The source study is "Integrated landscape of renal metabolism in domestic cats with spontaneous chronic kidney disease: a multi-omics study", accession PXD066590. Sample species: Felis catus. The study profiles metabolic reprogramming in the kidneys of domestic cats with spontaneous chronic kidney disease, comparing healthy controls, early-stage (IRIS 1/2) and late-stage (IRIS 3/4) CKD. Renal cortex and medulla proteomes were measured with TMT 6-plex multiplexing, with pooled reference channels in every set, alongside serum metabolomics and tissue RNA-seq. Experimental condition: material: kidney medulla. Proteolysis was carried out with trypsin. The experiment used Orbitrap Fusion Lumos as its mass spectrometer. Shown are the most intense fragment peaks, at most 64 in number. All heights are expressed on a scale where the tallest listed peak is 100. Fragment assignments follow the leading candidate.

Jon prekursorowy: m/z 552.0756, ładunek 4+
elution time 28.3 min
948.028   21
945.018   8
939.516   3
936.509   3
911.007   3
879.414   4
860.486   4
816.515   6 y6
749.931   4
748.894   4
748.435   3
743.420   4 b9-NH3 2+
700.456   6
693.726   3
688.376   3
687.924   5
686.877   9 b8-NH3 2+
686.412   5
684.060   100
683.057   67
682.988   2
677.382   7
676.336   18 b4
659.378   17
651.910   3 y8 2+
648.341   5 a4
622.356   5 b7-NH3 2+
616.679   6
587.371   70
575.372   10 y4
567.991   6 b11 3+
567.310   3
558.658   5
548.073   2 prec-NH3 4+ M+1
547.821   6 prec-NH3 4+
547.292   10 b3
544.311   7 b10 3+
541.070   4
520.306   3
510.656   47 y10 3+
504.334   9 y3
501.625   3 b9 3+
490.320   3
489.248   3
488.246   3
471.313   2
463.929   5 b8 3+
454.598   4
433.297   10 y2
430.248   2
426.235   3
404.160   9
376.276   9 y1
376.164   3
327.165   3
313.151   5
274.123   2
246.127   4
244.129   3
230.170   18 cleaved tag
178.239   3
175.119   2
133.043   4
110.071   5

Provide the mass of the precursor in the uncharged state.
Result 2204.273 Da; calc: (m/z − 1.00728) × 4.

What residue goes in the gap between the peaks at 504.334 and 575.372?
Gap: 71.038 | Match: alanine (A) | Residue mass: 71.037

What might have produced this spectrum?
[+229.1629]-STEEARK[+229.1629]ELQAAGK[+229.1629] [99%]

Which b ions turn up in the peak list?
b3, b4, b8, b9, b10 and b11.

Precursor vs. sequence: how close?
The theoretical m/z is 552.0756, which gives an error of 0.0 ppm.